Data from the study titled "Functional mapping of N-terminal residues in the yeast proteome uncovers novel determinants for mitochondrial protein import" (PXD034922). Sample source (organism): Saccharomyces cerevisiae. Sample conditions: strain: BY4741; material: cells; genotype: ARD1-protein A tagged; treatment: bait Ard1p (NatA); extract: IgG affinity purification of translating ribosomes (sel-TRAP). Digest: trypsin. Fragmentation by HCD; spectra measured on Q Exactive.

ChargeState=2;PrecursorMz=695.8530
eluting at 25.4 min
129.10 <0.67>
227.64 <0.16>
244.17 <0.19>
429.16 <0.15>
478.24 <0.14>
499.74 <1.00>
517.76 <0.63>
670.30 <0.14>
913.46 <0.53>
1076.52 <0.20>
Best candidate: KWYPSEDVAAPK, highly likely, 90%
Modifications: none | Molecular formula: C65H95N15O19 | Precursor mass error: -1.0 ppm | Matched intensity: 49% | From protein: Large ribosomal subunit protein eL6B (RPL6B, P05739) | Protein positions: 8-19 | Neutral mass: 1389.691 Da | Peptide ends: one end was not made by the enzyme
Interpreted peaks:
mz,ion
129.10,y1-H2O
244.17,y2
429.16,int PSED
478.24,b3
913.46,y9
1076.52,b9